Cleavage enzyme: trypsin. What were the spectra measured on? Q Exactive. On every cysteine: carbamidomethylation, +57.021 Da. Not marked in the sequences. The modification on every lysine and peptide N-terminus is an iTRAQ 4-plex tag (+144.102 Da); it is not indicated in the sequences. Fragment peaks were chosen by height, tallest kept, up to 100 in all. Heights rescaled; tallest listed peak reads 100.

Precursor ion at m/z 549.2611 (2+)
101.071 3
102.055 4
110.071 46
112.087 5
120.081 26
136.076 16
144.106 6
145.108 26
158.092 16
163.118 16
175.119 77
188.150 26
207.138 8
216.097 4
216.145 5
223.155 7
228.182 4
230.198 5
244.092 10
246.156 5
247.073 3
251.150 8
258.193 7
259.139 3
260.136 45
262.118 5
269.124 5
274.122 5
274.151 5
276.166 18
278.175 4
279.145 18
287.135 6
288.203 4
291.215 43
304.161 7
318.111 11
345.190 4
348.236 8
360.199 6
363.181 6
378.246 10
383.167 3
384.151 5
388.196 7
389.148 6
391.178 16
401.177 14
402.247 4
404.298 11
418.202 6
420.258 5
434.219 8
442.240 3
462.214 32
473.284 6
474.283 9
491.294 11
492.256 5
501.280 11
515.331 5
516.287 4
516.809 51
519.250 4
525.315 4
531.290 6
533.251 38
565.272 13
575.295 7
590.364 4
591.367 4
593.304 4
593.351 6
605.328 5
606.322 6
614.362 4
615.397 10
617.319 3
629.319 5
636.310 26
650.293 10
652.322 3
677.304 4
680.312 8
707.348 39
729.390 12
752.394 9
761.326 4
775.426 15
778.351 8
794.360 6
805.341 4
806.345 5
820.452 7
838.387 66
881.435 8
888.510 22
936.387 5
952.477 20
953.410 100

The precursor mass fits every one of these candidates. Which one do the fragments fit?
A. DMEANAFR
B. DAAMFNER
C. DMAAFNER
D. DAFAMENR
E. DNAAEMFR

DMAAFNER, labeled C.

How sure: 99%
Matched peaks: {"102.06": "immonium E", "112.09": "immonium R-NH3", "120.08": "immonium F", "145.11": "cleaved tag", "158.09": "y1-NH3", "175.12": "y1", "260.14": "b1", "274.12": "MAA internal", "287.14": "y2-NH3", "304.16": "y2", "363.18": "a2", "391.18": "b2", "401.18": "y3-NH3", "418.20": "y3", "434.22": "a3", "462.21": "b3", "533.25": "b4", "565.27": "y4", "636.31": "y5", "652.32": "a5", "680.31": "b5", "707.35": "y6", "794.36": "b6", "838.39": "y7"}